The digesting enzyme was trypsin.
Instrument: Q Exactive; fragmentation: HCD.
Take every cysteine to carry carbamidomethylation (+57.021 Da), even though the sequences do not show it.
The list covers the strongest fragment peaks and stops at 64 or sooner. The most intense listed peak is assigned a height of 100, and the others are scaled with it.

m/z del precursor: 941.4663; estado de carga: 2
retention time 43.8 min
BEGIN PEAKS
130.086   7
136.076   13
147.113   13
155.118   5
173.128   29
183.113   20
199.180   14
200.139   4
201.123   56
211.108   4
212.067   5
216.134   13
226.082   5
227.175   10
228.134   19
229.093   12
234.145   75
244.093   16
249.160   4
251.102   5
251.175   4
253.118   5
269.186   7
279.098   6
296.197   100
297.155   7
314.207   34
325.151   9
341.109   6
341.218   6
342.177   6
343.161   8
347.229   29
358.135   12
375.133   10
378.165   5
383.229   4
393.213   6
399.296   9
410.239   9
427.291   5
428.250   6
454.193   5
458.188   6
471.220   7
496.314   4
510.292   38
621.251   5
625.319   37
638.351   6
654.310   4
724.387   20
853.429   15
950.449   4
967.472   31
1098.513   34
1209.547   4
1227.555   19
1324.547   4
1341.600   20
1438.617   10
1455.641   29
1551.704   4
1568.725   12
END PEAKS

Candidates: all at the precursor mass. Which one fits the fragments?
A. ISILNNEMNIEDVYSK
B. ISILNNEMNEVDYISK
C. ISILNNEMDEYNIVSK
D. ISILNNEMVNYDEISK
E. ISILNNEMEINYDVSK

Option B.

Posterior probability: 99%
Explained peaks: [(130.086, "y1-NH3"), (136.076, "immonium Y"), (147.113, "y1"), (173.128, "a2"), (183.113, "b2-H2O"), (199.180, "IL-CO internal"), (200.139, "LN-CO internal"), (201.123, "b2"), (216.134, "y2-H2O"), (226.082, "NE-H2O internal"), (227.175, "IL internal"), (228.134, "LN internal"), (229.093, "NN internal"), (234.145, "y2"), (244.093, "NE internal"), (251.102, "DY-CO internal"), (279.098, "DY internal"), (296.197, "b3-H2O"), (314.207, "b3"), (325.151, "NEV-H2O internal"), (341.218, "ILN internal"), (342.177, "LNN internal"), (343.161, "NEV internal"), (347.229, "y3"), (358.135, "NNE internal"), (375.133, "NEM internal"), (378.165, "VDY internal"), (399.296, "a4"), (427.291, "b4"), (428.250, "SILN internal"), (458.188, "NEVD internal"), (471.220, "LNNE internal"), (510.292, "y4"), (625.319, "y5"), (638.351, "b6-NH3"), (724.387, "y6"), (853.429, "y7"), (950.449, "y8-NH3"), (967.472, "y8"), (1098.513, "y9"), (1209.547, "y10-H2O"), (1227.555, "y10"), (1341.600, "y11"), (1438.617, "y12-NH3"), (1455.641, "y12"), (1551.704, "y13-NH3"), (1568.725, "y13")]